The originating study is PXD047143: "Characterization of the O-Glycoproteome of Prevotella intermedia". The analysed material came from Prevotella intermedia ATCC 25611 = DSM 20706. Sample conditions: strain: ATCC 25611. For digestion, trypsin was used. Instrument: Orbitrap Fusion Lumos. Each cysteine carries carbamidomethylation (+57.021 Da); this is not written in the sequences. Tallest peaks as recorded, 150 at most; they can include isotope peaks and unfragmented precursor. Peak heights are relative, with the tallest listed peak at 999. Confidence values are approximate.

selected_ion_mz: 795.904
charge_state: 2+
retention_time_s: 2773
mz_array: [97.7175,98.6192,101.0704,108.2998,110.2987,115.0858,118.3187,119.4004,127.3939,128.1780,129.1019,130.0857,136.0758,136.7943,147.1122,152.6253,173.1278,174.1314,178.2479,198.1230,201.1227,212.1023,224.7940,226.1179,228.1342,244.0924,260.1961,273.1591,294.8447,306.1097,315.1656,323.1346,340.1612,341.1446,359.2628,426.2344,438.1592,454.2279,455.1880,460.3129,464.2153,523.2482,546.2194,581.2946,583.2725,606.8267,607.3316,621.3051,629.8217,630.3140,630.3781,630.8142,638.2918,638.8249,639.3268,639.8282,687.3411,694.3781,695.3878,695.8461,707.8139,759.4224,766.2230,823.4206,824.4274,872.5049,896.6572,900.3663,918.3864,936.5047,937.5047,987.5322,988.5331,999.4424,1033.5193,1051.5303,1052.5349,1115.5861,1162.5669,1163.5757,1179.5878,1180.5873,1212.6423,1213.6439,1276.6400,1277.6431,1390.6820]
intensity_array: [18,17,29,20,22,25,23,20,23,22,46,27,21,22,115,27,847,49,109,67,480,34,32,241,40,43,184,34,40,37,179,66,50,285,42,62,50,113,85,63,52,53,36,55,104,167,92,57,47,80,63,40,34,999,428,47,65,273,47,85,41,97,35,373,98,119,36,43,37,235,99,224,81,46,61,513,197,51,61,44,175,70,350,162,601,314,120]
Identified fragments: 147.1122 = y1 +K, 260.1961 = y2 +L, 359.2628 = y3 +V, 460.3129 = y4 +T, 694.3781 = y6 +SM(ox), 823.4206 = y7 +E, 936.5047 = y8 +I, 1051.5303 = y9 +D, 1179.5878 = y10 +Q, 1276.6400 = y11 +P, 638.8249 = y11++, 1390.6820 = y12 +N, 695.8461 = y12++, 201.1227 = b2 +SI, 315.1656 = b3 +N, 129.1019 = y1-H2O, 130.0857 = y1-NH3, 630.3781 = y6-CH4SO, 759.4224 = y7-CH4SO, 872.5049 = y8-CH4SO, 987.5322 = y9-CH4SO, 1033.5193 = y9-H2O, 1115.5861 = y10-CH4SO, 1162.5669 = y10-NH3, 581.2946 = y10-H2O++, 1212.6423 = y11-CH4SO, 606.8267 = y11-CH4SO++, 629.8217 = y11-H2O++, 630.3140 = y11-NH3++, 523.2482 = b5-NH3, 173.1278 = a2, 198.1230 = int. PQ-CO, 212.1023 = int. NP, 226.1179 = int. PQ, 228.1342 = int. IN, 244.0924 = int. QD, 340.1612 = int. NPQ, 341.1446 = int. PQD, 454.2279 = int. PQDI, 455.1880 = int. NPQD, 583.2725 = int. PQDIE, 101.0704 = imm(Q), 174.1314 = a2 isotope, 607.3316 = y11-CH4SO++ isotope, 630.8142 = y11-NH3++ isotope, 639.3268 = y11++ isotope, 639.8282 = y11++ 2nd isotope, 695.3878 = y6 isotope, 824.4274 = y7 isotope, 937.5047 = y8 isotope, 988.5331 = y9-CH4SO isotope, 1052.5349 = y9 isotope, 1163.5757 = y10-NH3 isotope, 1180.5873 = y10 isotope, 1213.6439 = y11-CH4SO isotope, 1277.6431 = y11 isotope
Putative peptide: SINPQDIESM(ox)TVLK
Posterior probability: 99%
PTMs: oxidation on M10; Formula: C67H115N17O25S; Monoisotopic mass: 1589.7971 Da; Bond coverage: 11 of 13